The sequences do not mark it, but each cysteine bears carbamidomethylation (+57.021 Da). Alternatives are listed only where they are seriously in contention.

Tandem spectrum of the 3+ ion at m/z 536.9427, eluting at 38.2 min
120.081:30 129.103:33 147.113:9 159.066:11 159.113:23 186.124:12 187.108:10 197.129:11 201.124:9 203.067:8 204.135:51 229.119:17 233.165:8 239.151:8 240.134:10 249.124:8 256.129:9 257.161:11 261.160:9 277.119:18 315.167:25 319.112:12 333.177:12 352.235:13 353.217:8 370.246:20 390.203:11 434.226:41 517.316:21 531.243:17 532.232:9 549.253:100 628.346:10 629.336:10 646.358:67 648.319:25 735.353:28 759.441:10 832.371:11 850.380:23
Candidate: KQLFEIDSVDTEGK, high
Chemical formula: C70H113N17O26
Mass error: +1.2 ppm
Matched intensity: 91%
Protein match: BAG family molecular chaperone regulator 5 (BAG5, Q9UL15)
Location: 48-61
Protein's organism: Homo sapiens
Neutral mass: 1607.806 Da
Order not fixed by the main ion series: K1-Q2
Peak assignments: [(147.113, "y(1)"), (204.135, "y(2)"), (333.177, "y(3)"), (434.226, "y(4)"), (549.253, "y(5)"), (648.319, "y(6)"), (735.353, "y(7)"), (850.380, "y(8)"), (257.161, "b(2)"), (370.246, "b(3)"), (517.316, "b(4)"), (646.358, "b(5)"), (759.441, "b(6)"), (129.103, "y(1)-H2O"), (186.124, "y(2)-H2O"), (187.108, "y(2)-NH3"), (315.167, "y(3)-H2O"), (531.243, "y(5)-H2O"), (532.232, "y(5)-NH3"), (832.371, "y(8)-H2O"), (239.151, "b(2)-H2O"), (240.134, "b(2)-NH3"), (352.235, "b(3)-H2O"), (353.217, "b(3)-NH3"), (628.346, "b(5)-H2O"), (629.336, "b(5)-NH3"), (201.124, "int(ID-CO)"), (203.067, "int(DS)"), (229.119, "int(ID)"), (233.165, "int(LF-CO)"), (249.124, "int(FE-CO)"), (261.160, "int(LF)"), (277.119, "int(FE)"), (390.203, "int(LFE)"), (120.081, "imm F")]

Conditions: The sample originates from Homo sapiens. Fragmentation technique: HCD.